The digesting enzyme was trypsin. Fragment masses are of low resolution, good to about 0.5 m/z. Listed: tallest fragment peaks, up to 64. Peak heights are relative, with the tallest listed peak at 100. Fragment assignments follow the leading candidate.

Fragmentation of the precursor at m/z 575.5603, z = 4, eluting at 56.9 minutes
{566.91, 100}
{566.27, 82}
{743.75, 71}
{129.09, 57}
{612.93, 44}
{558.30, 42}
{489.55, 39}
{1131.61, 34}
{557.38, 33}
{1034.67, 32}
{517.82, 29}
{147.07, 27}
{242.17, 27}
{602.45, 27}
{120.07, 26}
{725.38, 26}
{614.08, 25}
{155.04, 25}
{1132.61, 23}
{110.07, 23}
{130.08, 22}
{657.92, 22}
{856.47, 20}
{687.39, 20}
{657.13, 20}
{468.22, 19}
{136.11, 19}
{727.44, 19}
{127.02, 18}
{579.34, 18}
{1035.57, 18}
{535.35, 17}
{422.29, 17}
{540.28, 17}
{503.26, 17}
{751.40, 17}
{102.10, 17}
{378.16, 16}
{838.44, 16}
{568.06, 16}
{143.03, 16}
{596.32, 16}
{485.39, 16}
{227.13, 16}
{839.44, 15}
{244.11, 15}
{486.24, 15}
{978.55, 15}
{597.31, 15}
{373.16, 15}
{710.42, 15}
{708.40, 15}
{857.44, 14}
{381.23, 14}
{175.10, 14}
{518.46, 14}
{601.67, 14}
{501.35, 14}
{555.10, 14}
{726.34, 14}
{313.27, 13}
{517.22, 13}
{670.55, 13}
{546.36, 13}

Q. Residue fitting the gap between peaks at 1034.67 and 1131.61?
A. Between the peaks lies a gap of 96.94, matching proline (P), for which the residue mass is 97.05.

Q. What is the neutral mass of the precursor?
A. The m/z less the proton mass (1.00728), all multiplied by 4, is 2298.212 Da.

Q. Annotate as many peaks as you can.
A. {"147.07": "y1", "422.29": "y3", "535.35": "y4", "751.40": "y6", "489.55": "y8++", "1034.67": "y9", "517.82": "y9++", "1131.61": "y10", "566.27": "y10++", "378.16": "y10+++", "856.47": "b7", "485.39": "b8++", "710.42": "b13++", "129.09": "y1-H2O", "468.22": "b4-H2O", "596.32": "b5-H2O", "725.38": "b6-H2O", "838.44": "b7-H2O", "102.10": "a1", "120.07": "Imm-F", "726.34": "b6-H2O 13C", "1035.57": "y9 13C", "1132.61": "y10 13C"}

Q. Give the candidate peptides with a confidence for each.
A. ELKDQELIQAPGPESELFKK
Confidence in the match: 0.99

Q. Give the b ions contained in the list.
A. b7, b8 and b13.